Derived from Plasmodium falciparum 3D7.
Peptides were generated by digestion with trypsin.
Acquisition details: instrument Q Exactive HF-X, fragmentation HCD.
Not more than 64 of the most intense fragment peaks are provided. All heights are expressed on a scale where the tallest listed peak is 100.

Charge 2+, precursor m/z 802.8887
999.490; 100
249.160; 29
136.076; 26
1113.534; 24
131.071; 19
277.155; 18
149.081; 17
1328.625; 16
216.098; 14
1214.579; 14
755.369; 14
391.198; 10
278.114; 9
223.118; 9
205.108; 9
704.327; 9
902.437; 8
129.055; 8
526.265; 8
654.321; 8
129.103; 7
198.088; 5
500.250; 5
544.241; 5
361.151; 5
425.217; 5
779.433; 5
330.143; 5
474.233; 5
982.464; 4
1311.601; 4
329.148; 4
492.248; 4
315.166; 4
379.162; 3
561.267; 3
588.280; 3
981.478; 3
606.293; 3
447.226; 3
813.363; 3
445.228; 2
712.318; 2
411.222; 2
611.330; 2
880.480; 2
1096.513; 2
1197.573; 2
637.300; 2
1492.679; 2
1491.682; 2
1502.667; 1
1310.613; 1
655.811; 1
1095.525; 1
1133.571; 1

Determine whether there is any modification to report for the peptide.
No, there is none to report.

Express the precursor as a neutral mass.
1603.763 Da = 2 × (m/z − 1.00728).

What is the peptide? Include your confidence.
{"IYNTNPFTQTYSR": "very strong"}

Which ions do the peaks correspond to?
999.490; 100 y8
249.160; 29 a2
136.076; 26 Imm-Y
1113.534; 24 y9
131.071; 19 unassigned
277.155; 18 b2
149.081; 17 unassigned
1328.625; 16 y11
216.098; 14 int(NT)
1214.579; 14 y10
755.369; 14 y6
391.198; 10 b3
278.114; 9 int(YN)
223.118; 9 unassigned
205.108; 9 unassigned
704.327; 9 unassigned
902.437; 8 y7
129.055; 8 unassigned
526.265; 8 y4
654.321; 8 y5
129.103; 7 unassigned
198.088; 5 int(NT-18)
500.250; 5 y8(2+)
544.241; 5 unassigned
361.151; 5 int(YNT-18)
425.217; 5 y3
779.433; 5 unassigned
330.143; 5 int(NTN)
474.233; 5 b4-18
982.464; 4 y8-17
1311.601; 4 y11-17
329.148; 4 unassigned
492.248; 4 b4
315.166; 4 unassigned
379.162; 3 int(YNT)
561.267; 3 unassigned
588.280; 3 b5-18
981.478; 3 y8-18
606.293; 3 b5
447.226; 3 unassigned
813.363; 3 unassigned
445.228; 2 unassigned
712.318; 2 unassigned
411.222; 2 unassigned
611.330; 2 unassigned
880.480; 2 unassigned
1096.513; 2 y9-17
1197.573; 2 unassigned
637.300; 2 y5-17
1492.679; 2 y12+i
1491.682; 2 y12
1502.667; 1 unassigned
1310.613; 1 y11-18
655.811; 1 y11-18(2+)
1095.525; 1 y9-18
1133.571; 1 unassigned

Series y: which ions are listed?
y3, y4, y5, y6, y7, y8, y9, y10, y11 and y12.

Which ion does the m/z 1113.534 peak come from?
The ion y9 accounts for m/z 1113.534: the last 9 residues (NPFTQTYSR), charge 1+.

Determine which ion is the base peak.
m/z 999.490 is due to y8, that is, the last 8 residues (PFTQTYSR), charge 1+.

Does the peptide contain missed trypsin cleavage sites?
There are none.